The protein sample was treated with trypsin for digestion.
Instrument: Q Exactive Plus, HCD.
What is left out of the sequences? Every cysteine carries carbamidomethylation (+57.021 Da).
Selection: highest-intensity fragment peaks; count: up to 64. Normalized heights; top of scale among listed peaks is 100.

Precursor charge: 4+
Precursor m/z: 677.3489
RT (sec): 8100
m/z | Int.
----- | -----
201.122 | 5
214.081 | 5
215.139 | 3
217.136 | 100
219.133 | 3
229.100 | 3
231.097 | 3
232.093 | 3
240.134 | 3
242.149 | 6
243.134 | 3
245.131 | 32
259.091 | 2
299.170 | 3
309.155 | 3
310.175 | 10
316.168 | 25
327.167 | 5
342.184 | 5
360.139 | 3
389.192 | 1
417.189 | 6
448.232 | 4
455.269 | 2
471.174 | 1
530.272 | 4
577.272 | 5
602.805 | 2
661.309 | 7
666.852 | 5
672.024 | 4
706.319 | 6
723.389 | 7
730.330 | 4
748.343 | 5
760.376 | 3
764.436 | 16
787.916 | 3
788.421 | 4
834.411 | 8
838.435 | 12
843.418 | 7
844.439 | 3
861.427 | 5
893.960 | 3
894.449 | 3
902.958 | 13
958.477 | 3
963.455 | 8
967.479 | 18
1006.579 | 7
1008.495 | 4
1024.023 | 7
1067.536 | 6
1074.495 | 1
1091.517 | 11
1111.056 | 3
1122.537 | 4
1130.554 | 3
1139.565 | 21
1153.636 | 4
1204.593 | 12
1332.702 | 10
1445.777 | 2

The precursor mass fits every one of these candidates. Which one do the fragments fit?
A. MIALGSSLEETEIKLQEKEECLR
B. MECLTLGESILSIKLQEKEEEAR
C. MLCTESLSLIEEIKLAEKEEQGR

A; MIALGSSLEETEIKLQEKEECLR.

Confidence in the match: 0.99
Fragment matches: {"int. SL": 201.122, "int. GSS-H2O": 214.081, "int. LE-CO": 215.139, "a2": 217.136, "int. ET": 231.097, "int. GSS": 232.093, "int. LQ": 242.149, "int. LE": 243.134, "b2": 245.131, "int. EE": 259.091, "b3": 316.168, "int. EET": 360.139, "y3": 448.232, "y4": 577.272, "y9^2": 602.805, "y10^2": 666.852, "y5": 706.319, "y11^2": 723.389, "y12^2": 787.916, "y12^2 13C": 788.421, "y6": 834.411, "y13^2": 838.435, "y14-H2O^2": 893.960, "y14-NH3^2": 894.449, "y14^2": 902.958, "y15-H2O^2": 958.477, "y7": 963.455, "y15^2": 967.479, "y16^2": 1024.023, "y17^2": 1067.536, "y8-NH3": 1074.495, "y8": 1091.517, "y18^2": 1111.056, "y19-H2O^2": 1130.554, "y19^2": 1139.565, "y9": 1204.593, "y10": 1332.702, "y11": 1445.777}